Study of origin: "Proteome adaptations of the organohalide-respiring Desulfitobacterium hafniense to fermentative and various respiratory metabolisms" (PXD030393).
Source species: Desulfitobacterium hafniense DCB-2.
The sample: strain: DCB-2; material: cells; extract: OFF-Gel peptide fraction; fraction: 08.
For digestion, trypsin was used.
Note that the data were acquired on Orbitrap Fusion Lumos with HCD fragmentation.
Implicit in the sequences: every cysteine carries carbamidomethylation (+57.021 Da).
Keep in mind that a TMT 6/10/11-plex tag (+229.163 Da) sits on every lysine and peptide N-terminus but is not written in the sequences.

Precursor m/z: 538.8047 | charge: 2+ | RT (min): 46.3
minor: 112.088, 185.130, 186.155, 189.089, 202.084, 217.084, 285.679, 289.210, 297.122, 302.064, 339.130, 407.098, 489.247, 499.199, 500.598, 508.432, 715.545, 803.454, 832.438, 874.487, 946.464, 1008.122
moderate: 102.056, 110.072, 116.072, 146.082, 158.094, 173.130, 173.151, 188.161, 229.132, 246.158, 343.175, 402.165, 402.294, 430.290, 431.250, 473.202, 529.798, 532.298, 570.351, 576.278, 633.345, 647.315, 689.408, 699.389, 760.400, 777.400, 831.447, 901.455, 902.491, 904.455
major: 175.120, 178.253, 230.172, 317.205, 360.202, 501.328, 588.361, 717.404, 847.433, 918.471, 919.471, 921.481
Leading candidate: SIASENAR
Estimated confidence: very strong
PTMs: only the fixed ones | Elemental formula: C41[13C]4H78N13[15N]O16 | Calculated mass: 1075.5825 Da | Mass error: +11.5 ppm | Explained intensity: 51% | Bond coverage: 7 of 7 | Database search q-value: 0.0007 | Source protein: 1,4-dihydroxy-2-naphthoyl-CoA synthase (menB, B8FTZ0) | Position in protein: 138-145 | Cleavage: one end was not made by the enzyme
Fragment annotation:
102.056	imm(E)
112.088	imm(R-NH3)
158.094	y1-NH3
175.120	y1
185.130	int(IA)
189.089	int(SE-CO)
217.084	int(SE)
229.132	y2-NH3
230.172	whole tag
246.158	y2
289.210	a1
317.205	b1
343.175	y3-NH3
360.202	y3
402.165	int(ASEN)
402.294	a2
430.290	b2
489.247	y4
501.328	b3
529.798	prec-H2O++
570.351	b4-H2O
576.278	y5
588.361	b4
647.315	y6
689.408	a5
699.389	b5-H2O
717.404	b5
760.400	y7
803.454	a6
831.447	b6
874.487	a7
902.491	b7